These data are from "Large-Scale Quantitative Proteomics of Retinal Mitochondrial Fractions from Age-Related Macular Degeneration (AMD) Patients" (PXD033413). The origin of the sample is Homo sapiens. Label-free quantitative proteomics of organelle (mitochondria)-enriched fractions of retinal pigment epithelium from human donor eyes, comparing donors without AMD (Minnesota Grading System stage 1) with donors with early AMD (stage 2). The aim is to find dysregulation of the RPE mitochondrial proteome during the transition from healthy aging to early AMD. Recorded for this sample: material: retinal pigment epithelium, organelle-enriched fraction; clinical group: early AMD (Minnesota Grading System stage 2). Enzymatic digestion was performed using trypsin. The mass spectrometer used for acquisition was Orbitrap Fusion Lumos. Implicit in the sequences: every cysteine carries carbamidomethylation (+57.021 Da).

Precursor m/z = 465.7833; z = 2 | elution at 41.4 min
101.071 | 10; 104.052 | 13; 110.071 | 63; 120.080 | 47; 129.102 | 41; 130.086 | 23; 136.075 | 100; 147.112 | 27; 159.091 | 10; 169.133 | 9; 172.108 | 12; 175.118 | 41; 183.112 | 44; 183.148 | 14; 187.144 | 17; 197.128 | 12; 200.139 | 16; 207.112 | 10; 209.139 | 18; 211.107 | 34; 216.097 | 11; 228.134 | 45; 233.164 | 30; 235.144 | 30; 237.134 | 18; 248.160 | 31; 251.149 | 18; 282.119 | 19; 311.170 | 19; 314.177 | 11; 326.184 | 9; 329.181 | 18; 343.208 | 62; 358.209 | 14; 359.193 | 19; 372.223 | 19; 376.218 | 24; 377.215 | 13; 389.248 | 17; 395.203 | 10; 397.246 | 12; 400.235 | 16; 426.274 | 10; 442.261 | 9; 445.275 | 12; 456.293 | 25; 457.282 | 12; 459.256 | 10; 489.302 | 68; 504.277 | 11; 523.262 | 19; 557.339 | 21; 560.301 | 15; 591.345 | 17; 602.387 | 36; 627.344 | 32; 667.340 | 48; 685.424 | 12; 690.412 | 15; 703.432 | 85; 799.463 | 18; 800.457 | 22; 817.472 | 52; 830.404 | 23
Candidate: LNTLLQTK
Confidence: high
Modifications: none | Elemental formula: C41H75N11O13 | Calculated mass: 929.5546 Da | Explained intensity: 40% | Bonds covered: 7 of 7 | Protein match: Neurobeachin-like protein 1 (NBEAL1, Q6ZS30) | Location: 1596-1603 | Observed mass: 929.552 Da
Fragment matches: 101.071 (imm(Q)) | 129.102 (y1-H2O) | 130.086 (y1-NH3) | 147.112 (y1) | 200.139 (a2) | 211.107 (b2-NH3) | 228.134 (b2) | 248.160 (y2) | 311.170 (b3-H2O) | 329.181 (b3) | 358.209 (y3-H2O) | 359.193 (y3-NH3) | 376.218 (y3) | 400.235 (y7-H2O(2+)) | 442.261 (b4) | 489.302 (y4) | 602.387 (y5) | 685.424 (y6-H2O) | 703.432 (y6) | 799.463 (y7-H2O) | 800.457 (y7-NH3) | 817.472 (y7)